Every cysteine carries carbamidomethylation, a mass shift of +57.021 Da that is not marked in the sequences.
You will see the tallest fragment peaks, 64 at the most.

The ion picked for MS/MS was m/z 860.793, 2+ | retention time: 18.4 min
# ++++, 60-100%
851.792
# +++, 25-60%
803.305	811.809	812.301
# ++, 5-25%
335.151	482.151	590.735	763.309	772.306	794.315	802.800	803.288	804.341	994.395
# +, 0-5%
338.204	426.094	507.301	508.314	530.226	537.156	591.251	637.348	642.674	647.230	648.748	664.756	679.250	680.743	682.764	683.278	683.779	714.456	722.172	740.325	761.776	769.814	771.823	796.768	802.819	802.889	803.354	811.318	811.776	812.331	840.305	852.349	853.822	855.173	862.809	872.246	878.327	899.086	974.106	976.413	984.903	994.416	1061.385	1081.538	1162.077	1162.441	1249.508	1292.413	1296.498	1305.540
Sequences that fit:
1. EES(+79.97)DGEY(+79.97)DEFGRK (confidence 0.99)
Mods: phosphorylation on S3 and phosphorylation on Y7; Matched intensity: 35%; Bond coverage: 4 of 12; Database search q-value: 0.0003; From protein: Zinc finger Ran-binding domain-containing protein 2 (ZRANB2, O95218); Residues: 118-130; Protein's organism: Homo sapiens
Annotation: y4 at 507.301, y7 at 994.395, y9^2 at 590.735, b3 at 426.094, y9-H2O at 1162.441, y11-H3PO4^2 at 682.764, b7-H3PO4 at 872.246, p-H3PO4^2 at 811.809, p-H2O^2 at 851.792

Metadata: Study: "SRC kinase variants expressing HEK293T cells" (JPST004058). The sample was sourced from Homo sapiens. Conditions of this sample: strain: HEK293T; material: cell lysate; extract: TiO2 phosphopeptide enrichment. Digestion: trypsin.